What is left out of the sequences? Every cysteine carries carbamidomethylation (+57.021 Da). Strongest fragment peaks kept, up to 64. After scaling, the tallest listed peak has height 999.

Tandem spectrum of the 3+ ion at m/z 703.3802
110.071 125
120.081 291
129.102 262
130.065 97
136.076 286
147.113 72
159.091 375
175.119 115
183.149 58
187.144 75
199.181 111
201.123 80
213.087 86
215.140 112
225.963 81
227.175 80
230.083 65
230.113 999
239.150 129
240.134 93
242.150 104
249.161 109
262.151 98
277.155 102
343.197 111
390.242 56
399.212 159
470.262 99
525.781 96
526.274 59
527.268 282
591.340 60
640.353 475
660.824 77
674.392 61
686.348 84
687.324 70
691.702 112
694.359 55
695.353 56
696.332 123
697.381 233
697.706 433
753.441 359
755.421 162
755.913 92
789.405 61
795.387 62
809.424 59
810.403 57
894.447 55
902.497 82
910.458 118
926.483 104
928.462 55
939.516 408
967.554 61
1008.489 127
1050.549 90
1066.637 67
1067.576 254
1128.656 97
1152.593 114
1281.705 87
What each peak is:
mz,ion
175.119,y1+
262.151,y2+
399.212,y3+
527.268,y4+
640.353,y5+
753.441,y6+
939.516,y7+
470.262,y7++
1067.576,y8+
1281.705,y10+
926.483,y15++
1050.549,y8-NH3+
525.781,y8-NH3++
239.150,b2-H2O+
240.134,b2-NH3+
120.081,b2-H2O++
696.332,b6-H2O+
810.403,b7-NH3+
910.458,b8-H2O+
1152.593,b10-NH3+
697.381,precursor-H2O+++
697.706,precursor-NH3+++
187.144,IT-CO internal
199.181,LI-CO internal
215.140,IT internal
227.175,LI internal
242.150,LQ internal
343.197,TLQ internal
110.071,immonium H
159.091,immonium W
Assignment: QKDNIDITLQWLIQHSR - very strong
Modified residues: none | Formula: C93H150N28O28 | Precursor error: +0.6 ppm | Matched intensity: 57% | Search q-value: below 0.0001 | From protein: Putative ADP-ribosylation factor-like protein 8A-like isoform 2 (LOC118316546, A0A2U9C075) | Position in protein: 166-182 | Measured neutral mass: 2107.119 Da

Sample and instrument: This sample is of Scophthalmus maximus origin. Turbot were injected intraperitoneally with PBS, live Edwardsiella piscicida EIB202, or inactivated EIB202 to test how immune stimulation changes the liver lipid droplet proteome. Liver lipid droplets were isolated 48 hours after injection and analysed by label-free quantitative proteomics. Protein cleavage by trypsin. Which instrument and fragmentation? Q Exactive HF and HCD.